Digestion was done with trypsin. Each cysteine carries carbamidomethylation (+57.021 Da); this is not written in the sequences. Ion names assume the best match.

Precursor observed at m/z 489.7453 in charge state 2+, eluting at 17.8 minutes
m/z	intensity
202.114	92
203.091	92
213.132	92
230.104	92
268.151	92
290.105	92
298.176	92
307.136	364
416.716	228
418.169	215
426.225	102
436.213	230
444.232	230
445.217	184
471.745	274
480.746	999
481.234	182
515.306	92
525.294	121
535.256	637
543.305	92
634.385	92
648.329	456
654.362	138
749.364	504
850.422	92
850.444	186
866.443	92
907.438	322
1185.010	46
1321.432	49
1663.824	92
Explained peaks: y2 +CK 307.14, y4 +VE 535.26, y5 +L 648.33, y6 +T 749.36, y7 +T 850.44, y8 +G 907.44, b3 +AGT 230.10, b5 +TL 444.23, b6 +V 543.31, y2-NH3 290.11, y3-H2O 418.17, y7-H2O^2 416.72, y8-H2O^2 445.22, b5-H2O 426.23, b6-H2O 525.29, b7-H2O 654.36, a3 202.11, a6 515.31, precursor-H2O^2 480.75, precursor-NH3^2 481.23
Sequence: AGTTLVECK
P(correct): 99%
Modified residues: only the fixed ones | Precursor mass error: -9.3 ppm | Matched intensity: 80% | Precursor neutral mass: 977.476 Da | Residues whose order the peaks leave open: C8-K9